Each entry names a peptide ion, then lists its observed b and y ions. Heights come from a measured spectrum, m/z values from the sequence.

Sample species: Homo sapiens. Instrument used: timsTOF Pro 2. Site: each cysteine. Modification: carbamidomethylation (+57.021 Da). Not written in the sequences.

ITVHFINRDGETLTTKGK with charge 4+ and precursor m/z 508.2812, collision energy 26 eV
```
peak(332.229, 17) (y3);
peak(433.277, 76) (y4);
peak(451.266, 36) (b4);
peak(534.325, 100) (y5);
peak(641.831, 59) (b11^2);
peak(647.409, 72) (y6);
peak(692.354, 67) (b12^2);
peak(716.891, 36) (y13^2);
peak(748.456, 10) (y7);
peak(748.896, 65) (b13^2);
peak(790.426, 61) (y14^2);
peak(858.955, 33) (y15^2);
peak(934.520, 34) (y9)
```

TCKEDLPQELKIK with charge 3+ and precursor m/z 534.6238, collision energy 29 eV
```
peak(260.197, 76) (y2);
peak(374.171, 79) (b6^2);
peak(388.292, 57) (y3);
peak(428.269, 67) (y7^2);
peak(484.811, 45) (y8^2);
peak(501.376, 52) (y4);
peak(519.223, 72) (b4);
peak(542.324, 77) (y9^2);
peak(606.845, 100) (y10^2);
peak(630.419, 79) (y5);
peak(634.250, 62) (b5);
peak(670.893, 39) (y11^2);
peak(728.379, 83) (b12^2);
peak(747.334, 57) (b6);
peak(750.908, 61) (y12^2);
peak(758.477, 70) (y6);
peak(844.387, 59) (b7);
peak(855.530, 88) (y7);
peak(968.614, 38) (y8)
```

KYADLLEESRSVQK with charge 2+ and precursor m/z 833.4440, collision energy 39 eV
```
peak(461.272, 12) (y4);
peak(478.230, 13) (b4);
peak(591.314, 16) (b5);
peak(704.398, 4) (b6);
peak(704.405, 11) (y6);
peak(833.440, 100) (b7);
peak(833.448, 82) (y7);
peak(962.483, 12) (b8);
peak(962.490, 5) (y8);
peak(1188.658, 5) (y10);
peak(1303.685, 3) (y11);
peak(1537.786, 5) (y13)
```